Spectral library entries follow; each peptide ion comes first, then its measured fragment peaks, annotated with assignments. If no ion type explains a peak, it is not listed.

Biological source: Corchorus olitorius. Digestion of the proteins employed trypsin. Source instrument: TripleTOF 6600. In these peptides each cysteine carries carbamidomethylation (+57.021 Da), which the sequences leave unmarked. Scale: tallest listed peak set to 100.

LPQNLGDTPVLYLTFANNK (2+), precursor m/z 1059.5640
[211.150,63] b2+
[339.194,22] b3+
[375.210,29] y3+
[436.224,40] b4-NH3+
[446.221,30] y4+
[453.257,93] b4+
[593.306,100] y5+
[694.363,53] y6+
[790.418,26] y7-NH3+
[807.440,44] y7+
[1007.570,33] a10+
[1035.517,30] b10+
[1279.685,75] y11+
[1380.761,29] y12+
[1552.786,33] y14+
How sure: 99%

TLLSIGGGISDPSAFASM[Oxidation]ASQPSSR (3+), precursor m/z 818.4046
[215.145,9] b2+
[256.128,1] internal PSA
[328.213,3] b3+
[397.249,6] b4-H2O+
[415.250,4] b4+
[428.211,2] y4-H2O+
[429.206,1] y4-NH3+
[446.228,100] y4+
[510.325,4] b5-H2O+
[574.286,3] y5+
[585.344,1] b6+
[644.313,1] y6-NH3+
[661.319,14] y6+
[681.376,2] b8-H2O+
[699.409,3] b8+
[732.376,8] y7+
[879.385,1] y8+
[902.420,19] y9-CH4SO+
[948.431,1] y9-H2O+
[966.419,8] y9+
[1014.518,3] b11+
[1037.464,21] y10+
[1038.484,3] y10+ M+1
[1184.519,2] y11+
[1251.691,1] b14-H2O+
[1255.611,2] y12+
[1269.679,4] b14+
[1375.657,3] y14-CH4SO+
[1439.618,1] y14+
How sure: 99%

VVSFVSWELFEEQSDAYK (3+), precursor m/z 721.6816
[235.112,4] internal SF
[268.163,4] b3-H2O+
[310.175,4] y2+
[381.214,5] y3+
[415.238,6] b4-H2O+
[433.241,5] b4+
[496.241,8] y4+
[550.235,3] y9-NH3++
[565.253,2] y5-H2O+
[583.280,11] y5+
[693.310,3] y6-H2O+
[711.334,13] y6+
[787.400,3] b7-H2O+
[805.427,4] b7+
[840.381,27] y7+
[934.482,5] b8+
[951.419,8] y8-H2O+
[969.407,100] y8+
[1029.541,3] b9-H2O+
[1116.490,33] y9+
[1229.571,6] y10+
[1358.610,8] y11+
[1544.701,2] y12+
How sure: 99%

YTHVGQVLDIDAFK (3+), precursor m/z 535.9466
[294.173,2] y2+
[365.217,5] y3+
[384.181,1] b3-H2O+
[402.169,2] b3+
[402.206,1] y7-H2O++
[415.174,2] internal DIDA
[480.245,3] y4+
[501.249,1] b4+
[558.283,1] b5+
[593.309,8] y5+
[686.321,33] b6+
[708.350,100] y6+
[785.383,29] b7+
[821.434,26] y7+
How sure: 99%